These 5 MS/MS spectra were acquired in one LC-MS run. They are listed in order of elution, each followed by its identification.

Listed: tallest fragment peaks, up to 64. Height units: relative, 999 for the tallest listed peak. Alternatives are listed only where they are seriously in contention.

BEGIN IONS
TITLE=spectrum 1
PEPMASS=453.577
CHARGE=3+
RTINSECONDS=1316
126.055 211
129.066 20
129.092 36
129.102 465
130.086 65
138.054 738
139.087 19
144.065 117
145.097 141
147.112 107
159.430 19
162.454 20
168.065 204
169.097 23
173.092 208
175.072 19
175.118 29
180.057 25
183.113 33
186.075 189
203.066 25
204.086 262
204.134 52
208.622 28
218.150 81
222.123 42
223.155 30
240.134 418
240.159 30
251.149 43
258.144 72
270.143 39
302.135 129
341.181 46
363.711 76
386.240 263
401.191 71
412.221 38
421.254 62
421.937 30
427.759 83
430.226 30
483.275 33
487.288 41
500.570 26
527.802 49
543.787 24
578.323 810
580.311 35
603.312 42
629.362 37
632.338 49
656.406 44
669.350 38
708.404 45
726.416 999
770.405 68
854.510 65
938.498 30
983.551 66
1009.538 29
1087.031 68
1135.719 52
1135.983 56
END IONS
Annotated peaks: 726.416 = y8 | 578.323 = Y0 2+ | 138.054 = ox HexNAc fragment | 129.102 = y1-H2O | 240.134 = PAA internal | 386.240 = y4 | 204.086 = ox HexNAc | 173.092 = b2 | 168.065 = ox HexNAc-2H2O | 186.075 = ox HexNAc-H2O | 145.097 = y3 2+ | 302.135 = b3 | 144.065 = ox HexNAc fragment | 147.112 = y1 | 427.759 = y9 2+ | 218.150 = y2 | 363.711 = y8 2+ | 258.144 = EK internal | 770.405 = b8 | 983.551 = y10 | 130.086 = y1-NH3 | 854.510 = y9 | 527.802 = y11 2+ | 341.181 = PAAT internal | 708.404 = y8-H2O | 487.288 = y5 | 270.143 = ATP internal | 669.350 = b7 | 412.221 = b4-H2O | 629.362 = y7 | 580.311 = b6-H2O | 483.275 = y10-H2O 2+ | 938.498 = b10 | 430.226 = b4 | 1009.538 = b11 | 169.097 = PA internal
First choice: TAEKPAATPAAK, carrying O-linked sugar of composition HexNAc1 (+203.079 Da) at an undetermined site
Chance of being right: 90%
Precursor neutral mass: 1357.709 Da

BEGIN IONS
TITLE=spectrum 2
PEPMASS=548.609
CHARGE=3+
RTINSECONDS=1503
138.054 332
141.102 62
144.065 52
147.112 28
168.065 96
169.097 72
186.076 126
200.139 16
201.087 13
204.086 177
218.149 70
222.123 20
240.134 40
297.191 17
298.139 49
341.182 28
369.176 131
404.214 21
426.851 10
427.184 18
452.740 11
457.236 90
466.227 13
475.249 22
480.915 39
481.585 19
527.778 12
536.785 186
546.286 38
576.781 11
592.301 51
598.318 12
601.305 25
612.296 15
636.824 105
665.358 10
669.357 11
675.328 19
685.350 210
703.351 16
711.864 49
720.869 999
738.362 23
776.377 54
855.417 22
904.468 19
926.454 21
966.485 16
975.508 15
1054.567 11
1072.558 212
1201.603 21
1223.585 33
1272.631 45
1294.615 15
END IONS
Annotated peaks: 720.869 = Y0 2+ | 138.054 = ox HexNAc fragment | 1072.558 = y11 | 685.350 = y14 2+ | 536.785 = y11 2+ | 204.086 = ox HexNAc | 369.176 = b4 | 186.076 = ox HexNAc-H2O | 636.824 = y13 2+ | 168.065 = ox HexNAc-2H2O | 457.236 = y5-H2O | 169.097 = b2 | 218.149 = y2 | 141.102 = a2 | 776.377 = y8 | 144.065 = ox HexNAc fragment | 592.301 = y12-H2O 2+ | 298.139 = PAE internal | 1272.631 = y13 | 240.134 = b3 | 480.915 = Y0 3+ | 546.286 = y6 | 1223.585 = b13 | 147.112 = y1 | 341.182 = a4 | 601.305 = y12 2+ | 475.249 = y5 | 404.214 = y4 | 1201.603 = y12 | 222.123 = b3-H2O | 675.328 = y7 | 904.468 = y9 | 297.191 = PAK internal | 966.485 = b10 | 200.139 = y2-H2O | 612.296 = b13 2+ | 1294.615 = b14 | 975.508 = y10 | 201.087 = AE internal | 466.227 = b5 | 527.778 = y11-H2O 2+ | 598.318 = PAKTEA internal | 452.740 = y9 2+ | 665.358 = b7
First choice: APAEPAKT(O-HexNAc1)EAAGEAK
Chance of being right: 90%
Matched intensity: 95%
Precursor neutral mass: 1642.805 Da
Order not shown by the fragments: G12-E13

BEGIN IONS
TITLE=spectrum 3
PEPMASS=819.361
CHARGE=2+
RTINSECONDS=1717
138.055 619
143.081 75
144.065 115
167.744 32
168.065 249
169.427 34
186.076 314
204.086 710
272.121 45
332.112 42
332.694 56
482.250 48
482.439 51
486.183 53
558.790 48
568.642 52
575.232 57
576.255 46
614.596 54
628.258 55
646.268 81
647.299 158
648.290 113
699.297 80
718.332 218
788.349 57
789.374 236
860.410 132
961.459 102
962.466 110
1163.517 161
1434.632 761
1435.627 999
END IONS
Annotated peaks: 1435.627 = Y0 iso1 | 1434.632 = Y0 | 204.086 = ox HexNAc | 138.055 = ox HexNAc fragment | 186.076 = ox HexNAc-H2O | 168.065 = ox HexNAc-2H2O | 789.374 = y8 | 718.332 = y7 | 1163.517 = y12 | 647.299 = y6 | 860.410 = y9 | 144.065 = ox HexNAc fragment | 962.466 = y10 iso1 | 961.459 = y10 | 646.268 = b7 | 699.297 = b8-H2O | 143.081 = b2 | 575.232 = b6 | 788.349 = b9 | 628.258 = b7-H2O | 576.255 = y5 | 272.121 = b3
First choice: AAESDTAAAAENGEK plus O-linked sugar of composition HexNAc1 (+203.079 Da), site not determined
Chance of being right: 90%
Precursor neutral mass: 1636.707 Da

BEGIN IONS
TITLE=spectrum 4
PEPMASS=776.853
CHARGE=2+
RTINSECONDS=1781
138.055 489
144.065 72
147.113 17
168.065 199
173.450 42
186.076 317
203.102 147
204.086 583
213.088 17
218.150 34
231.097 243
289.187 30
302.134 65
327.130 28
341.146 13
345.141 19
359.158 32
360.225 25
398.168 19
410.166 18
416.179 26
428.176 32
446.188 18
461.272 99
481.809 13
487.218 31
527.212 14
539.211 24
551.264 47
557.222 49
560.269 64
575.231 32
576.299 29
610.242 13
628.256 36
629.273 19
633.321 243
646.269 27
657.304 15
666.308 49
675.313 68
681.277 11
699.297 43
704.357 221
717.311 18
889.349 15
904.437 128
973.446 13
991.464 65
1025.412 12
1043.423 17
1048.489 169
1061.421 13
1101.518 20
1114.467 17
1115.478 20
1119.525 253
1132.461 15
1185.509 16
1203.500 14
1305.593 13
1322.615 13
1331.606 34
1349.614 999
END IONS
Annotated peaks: 1349.614 = Y0 | 204.086 = ox HexNAc | 138.055 = ox HexNAc fragment | 186.076 = ox HexNAc-H2O | 1119.525 = y13 | 633.321 = y7 | 231.097 = b2 | 704.357 = y8 | 168.065 = ox HexNAc-2H2O | 1048.489 = y12 | 203.102 = a2 | 904.437 = y10 | 461.272 = y5 | 144.065 = ox HexNAc fragment | 675.313 = Y0 2+ | 991.464 = y11 | 302.134 = b3 | 560.269 = y13 2+ | 557.222 = b6-H2O | 551.264 = y13-H2O 2+ | 699.297 = b8-H2O | 628.256 = b7-H2O | 218.150 = y2 | 428.176 = b5-H2O | 575.231 = b6 | 359.158 = b4 | 289.187 = y3 | 576.299 = y6 | 646.269 = b7 | 360.225 = y4 | 1101.518 = y13-H2O | 1115.478 = b13-H2O iso1 | 345.141 = EAGS internal | 446.188 = b5 | 717.311 = b8 | 147.113 = y1 | 1114.467 = b13-H2O | 213.088 = b2-H2O | 1043.423 = b12-H2O | 1185.509 = b14-H2O | 889.349 = b10 | 1203.500 = b14 | 341.146 = b4-H2O | 973.446 = y11-H2O
First choice: TEAGSEAAGDTAAAK + O-linked sugar of composition HexNAc1 (+203.079 Da) (site open)
Chance of being right: 90%
Precursor neutral mass: 1551.691 Da

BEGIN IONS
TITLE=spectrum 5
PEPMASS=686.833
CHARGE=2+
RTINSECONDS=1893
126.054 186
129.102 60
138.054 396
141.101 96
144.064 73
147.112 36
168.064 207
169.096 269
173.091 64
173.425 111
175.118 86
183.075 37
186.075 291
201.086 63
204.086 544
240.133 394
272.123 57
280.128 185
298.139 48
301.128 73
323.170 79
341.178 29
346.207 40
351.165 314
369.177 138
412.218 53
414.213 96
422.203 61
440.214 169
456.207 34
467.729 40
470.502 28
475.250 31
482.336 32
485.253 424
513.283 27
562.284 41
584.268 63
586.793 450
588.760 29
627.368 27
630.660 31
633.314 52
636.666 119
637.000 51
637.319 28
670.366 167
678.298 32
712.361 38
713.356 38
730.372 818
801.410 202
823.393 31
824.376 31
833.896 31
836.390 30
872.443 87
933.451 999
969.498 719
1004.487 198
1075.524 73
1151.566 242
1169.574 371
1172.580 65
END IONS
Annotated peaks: 730.372 = y7 | 969.498 = y10 | 204.086 = ox HexNAc | 485.253 = y10 2+ | 138.054 = ox HexNAc fragment | 240.133 = APA internal | 1169.574 = Y0 | 351.165 = b4-H2O | 186.075 = ox HexNAc-H2O | 169.096 = AP internal | 168.064 = ox HexNAc-2H2O | 801.410 = y8 | 280.128 = b3-H2O | 440.214 = b5 | 369.177 = b4 | 141.101 = AP-CO internal | 872.443 = y9 | 144.064 = ox HexNAc fragment | 173.091 = a2 | 584.268 = PASEAQ internal | 201.086 = b2 | 422.203 = b5-H2O | 129.102 = y1-H2O | 412.218 = a5 | 633.314 = y6 | 298.139 = b3 | 562.284 = y5 | 346.207 = y3 | 712.361 = y7-H2O | 183.075 = b2-H2O | 147.112 = y1 | 456.207 = PASEA internal | 475.250 = y4 | 824.376 = b9
First choice: EAPAAPAS(O-HexNAc1)EAQK
Chance of being right: 90%
Matched intensity: 65%
Precursor neutral mass: 1371.651 Da
Order not shown by the fragments: E1-A2, A10-Q11

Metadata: Anaerobic cultures treated 4 h with 50 µM urolithin M6 or DMSO; cells pelleted, PBS-washed, sonicated in Tris/NaCl lysis buffer with protease inhibitors; soluble proteins analysed by untargeted LC-MS/MS on an Orbitrap Fusion. Recorded for this sample: material: cell lysate; treatment: vehicle (DMSO); time: 4 h. Protein digestion was performed with trypsin. For these measurements the instrument was Orbitrap Fusion.